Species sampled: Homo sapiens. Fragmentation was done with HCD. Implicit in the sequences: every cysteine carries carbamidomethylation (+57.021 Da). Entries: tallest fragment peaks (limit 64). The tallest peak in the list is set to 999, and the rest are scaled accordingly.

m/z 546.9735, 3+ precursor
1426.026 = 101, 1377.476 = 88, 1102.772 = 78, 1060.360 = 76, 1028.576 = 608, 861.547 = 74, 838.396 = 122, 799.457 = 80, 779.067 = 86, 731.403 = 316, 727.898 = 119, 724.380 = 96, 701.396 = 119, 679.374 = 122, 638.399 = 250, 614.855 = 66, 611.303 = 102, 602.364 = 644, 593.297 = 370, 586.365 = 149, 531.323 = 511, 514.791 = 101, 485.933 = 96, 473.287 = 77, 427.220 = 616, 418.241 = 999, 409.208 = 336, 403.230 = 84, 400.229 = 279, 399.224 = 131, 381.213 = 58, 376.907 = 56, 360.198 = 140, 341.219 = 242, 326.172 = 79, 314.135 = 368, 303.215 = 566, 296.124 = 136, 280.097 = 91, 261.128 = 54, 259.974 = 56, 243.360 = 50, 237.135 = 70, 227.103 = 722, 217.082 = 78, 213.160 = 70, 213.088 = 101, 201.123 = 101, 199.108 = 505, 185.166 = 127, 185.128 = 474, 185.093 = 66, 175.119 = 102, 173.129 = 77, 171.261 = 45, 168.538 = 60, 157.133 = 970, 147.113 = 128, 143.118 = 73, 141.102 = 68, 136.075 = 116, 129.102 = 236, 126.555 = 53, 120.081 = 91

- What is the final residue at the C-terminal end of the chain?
  Lysine, written K.

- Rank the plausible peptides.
  IAPESIPSLEALN[+0.9840]RK [very high, 99%]

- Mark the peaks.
  y(1)+ (147.11); y(2)+ (303.22); y(3)+ (418.24); y(4)+ (531.32); y(5)+ (602.36); y(6)+ (731.40); y(9)+ (1028.58); y(9)++ (514.79); y(11)++ (614.86); y(12)++ (679.37); y(13)++ (727.90); b(2)+ (185.13); y(1)-H2O+ (129.10); y(3)-H2O+ (400.23); a(2)+ (157.13); int SI-CO (173.13); int PS (185.09); int PE-CO (199.11); int SI (201.12); int ES (217.08); int PE (227.10); int PES-H2O (296.12); int PES (314.14); int PESI (427.22); int PESIPS (611.30)

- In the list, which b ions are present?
  b2.

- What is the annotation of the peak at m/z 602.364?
  Assignment for m/z 602.364: y(5)+, i.e. the last 5 residues (ALNRK), charge 1+.